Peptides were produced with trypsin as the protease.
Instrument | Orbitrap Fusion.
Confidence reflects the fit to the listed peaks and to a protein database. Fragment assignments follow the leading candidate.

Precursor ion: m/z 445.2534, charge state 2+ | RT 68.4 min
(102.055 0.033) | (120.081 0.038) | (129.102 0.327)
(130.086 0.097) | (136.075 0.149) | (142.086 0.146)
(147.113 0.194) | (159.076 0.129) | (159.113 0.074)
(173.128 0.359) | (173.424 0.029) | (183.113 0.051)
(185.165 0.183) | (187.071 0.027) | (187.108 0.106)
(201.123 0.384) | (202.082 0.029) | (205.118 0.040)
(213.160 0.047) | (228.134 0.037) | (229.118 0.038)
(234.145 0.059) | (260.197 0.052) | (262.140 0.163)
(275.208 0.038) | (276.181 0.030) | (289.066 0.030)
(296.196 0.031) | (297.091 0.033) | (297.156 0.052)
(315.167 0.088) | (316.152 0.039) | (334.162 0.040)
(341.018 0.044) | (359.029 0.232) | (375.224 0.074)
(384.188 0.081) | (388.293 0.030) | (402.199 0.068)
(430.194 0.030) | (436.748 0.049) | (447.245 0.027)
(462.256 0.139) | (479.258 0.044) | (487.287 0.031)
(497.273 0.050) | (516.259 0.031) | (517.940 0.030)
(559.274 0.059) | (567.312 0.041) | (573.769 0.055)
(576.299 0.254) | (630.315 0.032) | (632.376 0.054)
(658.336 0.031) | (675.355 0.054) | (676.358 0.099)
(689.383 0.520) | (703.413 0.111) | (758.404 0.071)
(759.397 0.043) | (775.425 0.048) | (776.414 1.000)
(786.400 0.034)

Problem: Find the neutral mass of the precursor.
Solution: First m/z − 1.00728, then × 2: 888.492 Da.

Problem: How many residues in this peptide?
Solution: It contains 8 residues.

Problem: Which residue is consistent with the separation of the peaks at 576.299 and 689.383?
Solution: The peaks are 113.084 apart, matching leucine or isoleucine (L/I) with residue mass 113.084.

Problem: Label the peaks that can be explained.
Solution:
y1	147.113
y2	262.140
y3	375.224
y4	462.256
y5	576.299
y6	689.383
y7	776.414
b2	201.123
y1-H2O	129.102
y1-NH3	130.086
y5-NH3	559.274
y7-H2O	758.404
b2-H2O	183.113
b3-H2O	296.196
b5-H2O	497.273
a2	173.128
int NS	202.082
int LN	228.134
int ID	229.118
int SLN-H2O	297.156
int SLN	315.167
int SID	316.152
int SLNS	402.199
int NSID	430.194

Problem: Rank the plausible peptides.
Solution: ISLNSIDK - 99%

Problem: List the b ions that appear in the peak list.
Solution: b2.